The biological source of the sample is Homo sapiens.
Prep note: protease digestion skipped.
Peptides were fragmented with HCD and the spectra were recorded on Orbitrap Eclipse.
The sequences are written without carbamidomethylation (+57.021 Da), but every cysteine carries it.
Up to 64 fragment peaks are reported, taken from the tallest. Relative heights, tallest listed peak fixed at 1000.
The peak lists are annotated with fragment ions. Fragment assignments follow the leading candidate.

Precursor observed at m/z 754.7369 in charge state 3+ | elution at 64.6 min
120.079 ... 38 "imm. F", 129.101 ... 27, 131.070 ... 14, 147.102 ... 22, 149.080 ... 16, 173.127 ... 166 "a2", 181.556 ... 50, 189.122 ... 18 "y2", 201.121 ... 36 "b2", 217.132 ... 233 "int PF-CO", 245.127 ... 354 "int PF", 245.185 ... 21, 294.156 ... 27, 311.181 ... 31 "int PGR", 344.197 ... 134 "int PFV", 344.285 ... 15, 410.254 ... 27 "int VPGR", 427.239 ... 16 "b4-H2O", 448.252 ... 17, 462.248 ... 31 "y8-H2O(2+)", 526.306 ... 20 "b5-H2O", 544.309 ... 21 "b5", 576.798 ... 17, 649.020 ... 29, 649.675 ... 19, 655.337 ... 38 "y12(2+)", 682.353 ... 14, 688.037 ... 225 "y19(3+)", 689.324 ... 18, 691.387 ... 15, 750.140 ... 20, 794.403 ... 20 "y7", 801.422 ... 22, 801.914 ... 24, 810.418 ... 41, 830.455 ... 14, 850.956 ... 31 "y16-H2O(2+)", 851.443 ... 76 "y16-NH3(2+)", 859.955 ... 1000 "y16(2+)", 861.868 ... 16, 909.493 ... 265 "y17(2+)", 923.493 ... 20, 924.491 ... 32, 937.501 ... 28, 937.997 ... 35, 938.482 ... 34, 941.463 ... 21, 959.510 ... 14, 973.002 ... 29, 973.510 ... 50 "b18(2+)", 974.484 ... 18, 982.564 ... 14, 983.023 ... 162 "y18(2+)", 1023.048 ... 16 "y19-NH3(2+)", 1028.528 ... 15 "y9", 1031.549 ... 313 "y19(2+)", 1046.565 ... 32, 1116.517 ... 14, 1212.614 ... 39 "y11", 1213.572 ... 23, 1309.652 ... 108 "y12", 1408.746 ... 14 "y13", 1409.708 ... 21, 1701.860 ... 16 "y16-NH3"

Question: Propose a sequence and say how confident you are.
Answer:
  SLPFVPGRVPPSSFSRFSQAV, secure, 99%